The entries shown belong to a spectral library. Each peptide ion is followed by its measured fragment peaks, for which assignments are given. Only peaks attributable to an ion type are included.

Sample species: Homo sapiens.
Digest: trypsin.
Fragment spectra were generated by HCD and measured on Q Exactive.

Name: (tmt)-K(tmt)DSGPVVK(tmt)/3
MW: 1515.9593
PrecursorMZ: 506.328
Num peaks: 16
230.171 100 cleaved tag
351.732 76 b2²⁺
376.277 57 y1
395.249 13 b3²⁺
423.757 24 b4²⁺
472.284 21 b5²⁺
475.347 39 y2
521.820 29 b6²⁺
571.358 19 b7²⁺
574.416 14 y3
671.464 12 y4
728.489 12 y5
815.523 25 y6
846.508 10 b4
1014.632 6 a6
1042.627 6 b6
How sure: very strong, 99%

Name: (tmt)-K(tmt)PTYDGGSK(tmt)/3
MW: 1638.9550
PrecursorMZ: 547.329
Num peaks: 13
230.171 100 cleaved tag
294.218 14 b1²⁺
376.277 19 y1
393.270 5 b3²⁺
463.311 6 y2
520.330 6 y3
532.314 27 b5²⁺
559.434 8 a1
577.352 40 y4
587.430 17 b1
692.378 15 y5
855.440 10 y6
1053.545 33 y8
How sure: very strong, 99%

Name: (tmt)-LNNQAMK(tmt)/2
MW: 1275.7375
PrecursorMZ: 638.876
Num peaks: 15
230.170 100 cleaved tag
315.259 13 a1
343.253 16 b1
376.276 24 y1
457.297 10 b2
507.320 10 y2
571.337 6 b3
578.353 12 y3
630.360 9 parent-NH3²⁺
630.862 10 parent-NH3²⁺ M+1
699.402 13 b4
706.411 3 y4
770.432 10 b5
820.452 3 y5
934.498 10 y6
How sure: very strong, 99%

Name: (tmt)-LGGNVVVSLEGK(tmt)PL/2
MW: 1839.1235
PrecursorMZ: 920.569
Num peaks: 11
230.171 100 cleaved tag
315.259 14 a1
343.254 24 b1
571.340 12 b4
642.414 9 a5
643.433 11 y4
670.414 15 b5
769.481 16 b6
806.496 16 b12²⁺
868.551 11 b7
955.581 7 b8
How sure: very strong, 99%

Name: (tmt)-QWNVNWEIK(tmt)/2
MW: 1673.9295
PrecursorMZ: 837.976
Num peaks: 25
159.092 11 imm(W)
230.171 100 cleaved tag
301.131 8 int. WN
330.235 28 a1
358.230 59 b1
376.277 56 y1
489.362 30 y2
516.314 11 a2
544.310 20 b2
618.404 18 y3
630.356 7 a3
658.353 38 b3
729.430 10 a4
757.424 23 b4
804.485 16 y4
829.468 14 parent-NH3²⁺
871.464 27 b5
918.528 25 y5
1017.593 9 y6
1029.555 7 a6
1057.541 11 b6
1131.638 11 y7
1186.588 18 b7
1299.674 9 b8
1317.719 13 y8
How sure: very strong, 99%